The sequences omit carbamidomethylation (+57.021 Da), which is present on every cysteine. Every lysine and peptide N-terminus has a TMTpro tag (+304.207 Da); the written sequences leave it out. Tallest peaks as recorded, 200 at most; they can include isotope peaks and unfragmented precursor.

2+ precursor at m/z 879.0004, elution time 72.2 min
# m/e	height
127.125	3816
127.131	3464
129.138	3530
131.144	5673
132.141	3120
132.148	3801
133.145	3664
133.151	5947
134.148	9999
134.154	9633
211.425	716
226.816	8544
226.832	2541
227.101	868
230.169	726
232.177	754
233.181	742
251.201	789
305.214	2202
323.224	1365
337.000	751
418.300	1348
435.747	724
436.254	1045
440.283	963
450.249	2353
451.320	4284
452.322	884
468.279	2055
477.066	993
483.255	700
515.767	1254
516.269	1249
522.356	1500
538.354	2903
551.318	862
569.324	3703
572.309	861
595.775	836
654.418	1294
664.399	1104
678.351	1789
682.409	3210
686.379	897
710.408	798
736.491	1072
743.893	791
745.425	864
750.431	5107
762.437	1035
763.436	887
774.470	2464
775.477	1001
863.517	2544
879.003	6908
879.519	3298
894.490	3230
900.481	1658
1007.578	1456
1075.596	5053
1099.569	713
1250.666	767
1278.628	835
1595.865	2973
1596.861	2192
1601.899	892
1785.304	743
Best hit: YTLPDLPDSK - 0.99
Elemental formula: C68[13C]14H131N13[15N]4O24; Bond coverage: 7 of 9; Source protein: Secreted protein (Bd3835, Q6MGT6); Species: Bdellovibrio bacteriovorus; Neutral mass: 1755.986 Da
Ions assigned:
mz,ion
451.320,y1
538.354,y2
750.431,y4
863.517,y5
1075.596,y7
468.279,b1
569.324,b2
682.409,b3
894.490,b5
1007.578,b6
551.318,b2-H2O
664.399,b3-H2O
440.283,a1
654.418,a3
879.003,p^2+
305.214,cleaved tag
127.125,reporter
127.131,reporter
129.138,reporter
131.144,reporter
132.141,reporter
132.148,reporter
133.145,reporter
133.151,reporter
134.148,reporter
134.154,reporter
452.322,y1 13C

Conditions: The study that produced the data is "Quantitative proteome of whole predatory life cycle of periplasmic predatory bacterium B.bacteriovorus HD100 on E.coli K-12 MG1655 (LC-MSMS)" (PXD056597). Source species: Bdellovibrio bacteriovorus HD100. Sample details: strain: HD100 and K-12 MG1655; material: cell pellet; genotype: wild type; medium: Ca/HEPES buffer. The protease here was trypsin. Acquisition was done on Orbitrap Fusion Lumos.